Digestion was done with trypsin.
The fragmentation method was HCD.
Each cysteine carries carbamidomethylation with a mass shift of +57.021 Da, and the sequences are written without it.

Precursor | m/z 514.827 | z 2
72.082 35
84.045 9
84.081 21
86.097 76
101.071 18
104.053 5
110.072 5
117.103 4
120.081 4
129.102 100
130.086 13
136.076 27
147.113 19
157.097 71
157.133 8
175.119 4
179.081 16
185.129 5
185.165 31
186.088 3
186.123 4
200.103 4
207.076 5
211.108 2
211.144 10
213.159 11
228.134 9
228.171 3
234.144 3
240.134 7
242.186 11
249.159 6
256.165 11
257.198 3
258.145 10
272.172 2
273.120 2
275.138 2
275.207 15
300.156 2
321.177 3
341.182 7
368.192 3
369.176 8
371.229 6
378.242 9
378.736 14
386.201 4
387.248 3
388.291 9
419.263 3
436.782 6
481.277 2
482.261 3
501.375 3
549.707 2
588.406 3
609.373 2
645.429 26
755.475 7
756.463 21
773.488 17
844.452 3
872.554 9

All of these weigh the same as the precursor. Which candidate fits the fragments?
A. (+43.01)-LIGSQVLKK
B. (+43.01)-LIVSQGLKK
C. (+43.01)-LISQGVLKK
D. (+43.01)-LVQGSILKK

The answer is D. Matches among the b and y ions: 6 for A, 6 for B, 6 for C and 12 for D.

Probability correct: 99%
Ions assigned: 129.102 is a1, 86.097 is imm(L/I), 157.097 is b1, 72.082 is imm(V), 645.429 is y6, 756.463 is y7-NH3, 84.081 is imm(K-NH3), 147.113 is y1, 101.071 is imm(Q), 773.488 is y7, 275.207 is y2, 378.736 is y7-NH3^2, 130.086 is y1-NH3, 242.186 is internal-LK, 256.165 is b2, 258.145 is internal-GSI, 84.045 is imm(Q-NH3), 388.291 is y3, 872.554 is y8, 228.134 is internal-VQ, 378.242 is y7-H2O^2, 240.134 is internal-GSI-H2O, 755.475 is y7-H2O, 371.229 is internal-GSIL, 436.782 is y8^2, 386.201 is internal-QGSI, 387.248 is y7^2, 588.406 is y5, 257.198 is y2-H2O, 186.088 is internal-QG, 228.171 is a2, 501.375 is y4, 273.120 is internal-QGS